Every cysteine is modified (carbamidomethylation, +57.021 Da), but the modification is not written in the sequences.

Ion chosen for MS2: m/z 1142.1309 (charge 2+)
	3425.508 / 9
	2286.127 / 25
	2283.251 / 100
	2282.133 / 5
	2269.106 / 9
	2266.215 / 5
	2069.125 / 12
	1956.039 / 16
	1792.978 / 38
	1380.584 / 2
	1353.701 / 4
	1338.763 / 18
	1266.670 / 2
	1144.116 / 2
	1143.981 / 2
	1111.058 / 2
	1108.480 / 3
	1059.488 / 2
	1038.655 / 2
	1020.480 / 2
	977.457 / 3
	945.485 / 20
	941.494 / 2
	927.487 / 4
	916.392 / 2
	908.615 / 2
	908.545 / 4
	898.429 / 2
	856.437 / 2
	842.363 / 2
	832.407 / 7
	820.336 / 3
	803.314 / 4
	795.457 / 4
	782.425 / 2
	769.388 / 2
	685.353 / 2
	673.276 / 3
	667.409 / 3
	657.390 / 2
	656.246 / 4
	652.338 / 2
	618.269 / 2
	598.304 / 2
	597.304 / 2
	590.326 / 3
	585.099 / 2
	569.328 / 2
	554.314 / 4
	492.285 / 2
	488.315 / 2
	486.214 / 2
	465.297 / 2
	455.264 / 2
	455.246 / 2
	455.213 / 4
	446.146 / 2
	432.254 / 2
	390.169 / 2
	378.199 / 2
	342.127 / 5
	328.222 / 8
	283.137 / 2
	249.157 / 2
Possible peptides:
1. TLLYPEDIPVGNQELLSLLR, 90%
Elemental formula: C104H171N25O32
Monoisotopic mass: 2282.2522 Da
Precursor mass error: -2.2 ppm
Share of listed intensity explained: 59%
Bond coverage: 6 of 19
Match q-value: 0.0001
Order not fixed by the main ion series: T1-L2, P5-D7, P9-L16, S17-R20
Marked peaks: 328.222 b3, 342.127 int. PED, 455.213 int. PEDI, 488.315 y4, 832.407 b7, 927.487 b8-H2O, 945.485 b8, 1338.763 y12, 1792.978 y16, 1956.039 y17, 2069.125 y18, 2283.251 precursor

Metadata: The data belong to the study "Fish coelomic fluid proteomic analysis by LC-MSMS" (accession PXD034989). Digestion: trypsin. Instrument of acquisition: timsTOF Pro.